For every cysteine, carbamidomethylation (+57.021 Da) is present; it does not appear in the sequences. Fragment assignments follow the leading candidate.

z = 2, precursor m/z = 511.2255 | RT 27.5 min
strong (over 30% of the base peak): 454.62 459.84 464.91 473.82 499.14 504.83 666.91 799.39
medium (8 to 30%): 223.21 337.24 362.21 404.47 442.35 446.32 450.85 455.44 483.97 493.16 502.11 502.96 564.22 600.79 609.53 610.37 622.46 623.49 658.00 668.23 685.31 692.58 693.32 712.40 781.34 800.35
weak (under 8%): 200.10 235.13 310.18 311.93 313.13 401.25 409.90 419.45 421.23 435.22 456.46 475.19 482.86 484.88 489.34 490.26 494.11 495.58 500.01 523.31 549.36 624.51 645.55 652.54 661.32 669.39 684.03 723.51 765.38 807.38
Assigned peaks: b2 (200.10), y2 (223.21), y3 (310.18), b3 (337.24), b8 2+ (473.82), precursor-H2O 2+ (502.11), b5 (549.36), y6 (685.31), b6 (712.40), b7-H2O (781.34), b7 (799.39), b7 M+1 (800.35)
Possible peptides:
1) AQHPDYSFG (very strong)
Modified residues: none
Chemical formula: C46H60N12O15
Calculated mass: 1020.4301 Da
Error: +6.2 ppm
Bonds covered: 6 of 8
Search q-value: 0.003
Peptide ends: one end was not made by the enzyme
Stretches of unproven order: A1-Q2, P4-D5

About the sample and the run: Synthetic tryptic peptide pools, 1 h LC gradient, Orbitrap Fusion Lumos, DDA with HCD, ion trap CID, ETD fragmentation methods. Conditions of this sample: run type: standard; material: synthetic tryptic peptide pool. The fragments were produced by CID. Fragment masses are of low resolution, good to about 0.5 m/z. Material: synthetic peptides.